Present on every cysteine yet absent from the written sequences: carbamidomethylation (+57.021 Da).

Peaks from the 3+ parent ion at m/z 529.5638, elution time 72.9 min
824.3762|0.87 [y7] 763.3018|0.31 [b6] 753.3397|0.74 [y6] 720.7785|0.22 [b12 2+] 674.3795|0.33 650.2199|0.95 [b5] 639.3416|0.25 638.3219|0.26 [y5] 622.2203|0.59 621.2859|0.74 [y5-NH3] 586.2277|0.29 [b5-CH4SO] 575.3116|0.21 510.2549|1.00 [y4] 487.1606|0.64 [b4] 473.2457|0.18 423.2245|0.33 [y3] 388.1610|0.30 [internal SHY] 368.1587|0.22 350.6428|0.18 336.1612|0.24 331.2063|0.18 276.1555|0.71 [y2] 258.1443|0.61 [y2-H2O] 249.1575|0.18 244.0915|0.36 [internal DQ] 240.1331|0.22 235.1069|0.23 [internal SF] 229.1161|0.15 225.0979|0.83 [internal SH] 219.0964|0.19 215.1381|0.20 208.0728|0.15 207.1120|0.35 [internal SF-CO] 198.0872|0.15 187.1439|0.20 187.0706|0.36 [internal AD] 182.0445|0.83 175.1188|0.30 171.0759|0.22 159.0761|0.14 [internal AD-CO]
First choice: DM(ox)SHYIADQSFEK 99%
PTMs: oxidation on M2; Error: -1.4 ppm; Backbone bonds with an ion: 9 of 12; Protein: Tol-Pal system protein TolB (tolB, P50601); Residues: 140-152; Observed mass: 1585.670 Da; Residues whose order the peaks leave open: D1-H4

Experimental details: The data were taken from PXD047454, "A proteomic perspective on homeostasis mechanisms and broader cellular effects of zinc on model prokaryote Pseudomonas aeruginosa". Organism: Pseudomonas aeruginosa PAO1. Conditions of this sample: material: cells; medium: M9 minimal medium; time: 16 h (mid-log phase). Digest: trypsin. Recorded on Q Exactive.